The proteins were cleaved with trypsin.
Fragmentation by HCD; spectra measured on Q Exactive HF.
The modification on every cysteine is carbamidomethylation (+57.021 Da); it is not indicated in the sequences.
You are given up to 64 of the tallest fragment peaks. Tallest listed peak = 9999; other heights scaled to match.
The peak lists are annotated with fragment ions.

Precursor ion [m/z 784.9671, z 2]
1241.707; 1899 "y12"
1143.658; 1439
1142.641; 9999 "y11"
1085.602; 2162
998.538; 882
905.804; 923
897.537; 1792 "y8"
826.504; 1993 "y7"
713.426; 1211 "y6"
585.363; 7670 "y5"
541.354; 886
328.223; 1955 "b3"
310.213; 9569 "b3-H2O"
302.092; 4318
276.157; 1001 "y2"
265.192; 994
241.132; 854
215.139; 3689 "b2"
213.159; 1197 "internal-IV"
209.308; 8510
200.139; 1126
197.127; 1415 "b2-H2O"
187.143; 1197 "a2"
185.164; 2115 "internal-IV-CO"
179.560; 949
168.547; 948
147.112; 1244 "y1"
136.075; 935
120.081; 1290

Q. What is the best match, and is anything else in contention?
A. ITIVGSTALQPLVEK
Confidence in the match: firm, 99%

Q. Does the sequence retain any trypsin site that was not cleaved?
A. No missed sites.

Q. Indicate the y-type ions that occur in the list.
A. y1, y2, y5, y6, y7, y8, y11 and y12.